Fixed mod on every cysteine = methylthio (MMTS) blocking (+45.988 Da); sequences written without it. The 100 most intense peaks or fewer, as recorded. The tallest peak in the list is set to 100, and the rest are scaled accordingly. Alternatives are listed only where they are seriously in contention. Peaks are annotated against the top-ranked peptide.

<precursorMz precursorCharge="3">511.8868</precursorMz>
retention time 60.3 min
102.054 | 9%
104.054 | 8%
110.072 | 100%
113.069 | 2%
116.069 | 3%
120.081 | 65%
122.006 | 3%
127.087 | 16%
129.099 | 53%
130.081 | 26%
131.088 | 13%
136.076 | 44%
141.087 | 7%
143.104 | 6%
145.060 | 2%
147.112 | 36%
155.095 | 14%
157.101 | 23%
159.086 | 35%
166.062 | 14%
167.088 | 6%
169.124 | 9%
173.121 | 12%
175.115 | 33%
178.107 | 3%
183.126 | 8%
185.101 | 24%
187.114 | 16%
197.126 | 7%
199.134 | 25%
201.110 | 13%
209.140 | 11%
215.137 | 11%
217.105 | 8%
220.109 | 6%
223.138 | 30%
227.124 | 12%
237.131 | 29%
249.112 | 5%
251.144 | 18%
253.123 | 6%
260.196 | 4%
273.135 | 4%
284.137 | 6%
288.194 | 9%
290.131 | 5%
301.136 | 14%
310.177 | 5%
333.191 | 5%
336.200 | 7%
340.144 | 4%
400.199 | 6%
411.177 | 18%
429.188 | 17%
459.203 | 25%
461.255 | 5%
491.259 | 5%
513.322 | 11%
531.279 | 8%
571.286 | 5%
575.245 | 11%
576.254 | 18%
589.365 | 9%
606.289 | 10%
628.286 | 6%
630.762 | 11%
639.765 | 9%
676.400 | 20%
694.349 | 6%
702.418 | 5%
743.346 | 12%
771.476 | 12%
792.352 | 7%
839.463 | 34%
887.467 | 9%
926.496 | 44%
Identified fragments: 102.054: immonium E | 110.072: immonium H | 147.112: y1 | 237.131: y4-18^2 | 333.191: y2 | 491.259: y4 | 575.245: y10^2 | 606.289: y5 | 630.762: y11-18^2 | 639.765: y11^2 | 743.346: y6
Peptide: TGPEGSCIHDGTWK, 99%
PTMs: only the fixed ones; Share of listed intensity explained: 20%; Cleavages seen: 7 of 13; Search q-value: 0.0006; Measured neutral mass: 1532.639 Da

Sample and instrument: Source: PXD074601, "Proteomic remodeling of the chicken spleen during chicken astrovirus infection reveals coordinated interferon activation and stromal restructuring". Taxon: Gallus gallus. The sample: strain: specific-pathogen-free White Leghorn; material: spleen; time: 4 days post-infection. The protease used was trypsin. The mass spectrometer was Q Exactive.